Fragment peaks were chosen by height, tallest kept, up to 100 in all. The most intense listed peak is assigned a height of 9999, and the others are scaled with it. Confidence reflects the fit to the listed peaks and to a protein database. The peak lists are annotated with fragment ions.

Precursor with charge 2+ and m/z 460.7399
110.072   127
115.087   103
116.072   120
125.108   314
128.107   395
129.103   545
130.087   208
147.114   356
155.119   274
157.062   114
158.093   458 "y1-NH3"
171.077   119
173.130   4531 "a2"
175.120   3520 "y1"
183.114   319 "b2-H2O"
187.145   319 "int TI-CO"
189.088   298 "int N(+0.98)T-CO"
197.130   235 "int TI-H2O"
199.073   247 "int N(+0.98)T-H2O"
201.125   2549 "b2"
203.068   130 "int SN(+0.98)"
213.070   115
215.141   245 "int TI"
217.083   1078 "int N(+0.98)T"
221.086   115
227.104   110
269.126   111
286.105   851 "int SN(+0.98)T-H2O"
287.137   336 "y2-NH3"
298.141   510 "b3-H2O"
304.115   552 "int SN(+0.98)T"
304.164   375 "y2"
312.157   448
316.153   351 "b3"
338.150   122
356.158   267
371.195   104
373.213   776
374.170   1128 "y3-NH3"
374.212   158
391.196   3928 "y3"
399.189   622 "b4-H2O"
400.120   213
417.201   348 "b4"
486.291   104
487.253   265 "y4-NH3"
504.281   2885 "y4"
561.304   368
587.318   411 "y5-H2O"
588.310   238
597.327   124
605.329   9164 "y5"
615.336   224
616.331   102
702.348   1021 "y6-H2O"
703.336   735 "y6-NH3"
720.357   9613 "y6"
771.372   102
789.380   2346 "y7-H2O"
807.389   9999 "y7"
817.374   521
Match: ISN(+0.98)TISER, probability 0.99
Elemental formula: C37H65N11O16 | Explained intensity: 89% | Species: Homo sapiens | Neutral mass: 919.465 Da | Order not fixed by the main ion series: none

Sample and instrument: The sample material stems from Homo sapiens. Proteins were subjected to digestion with trypsin. Fragmented using HCD.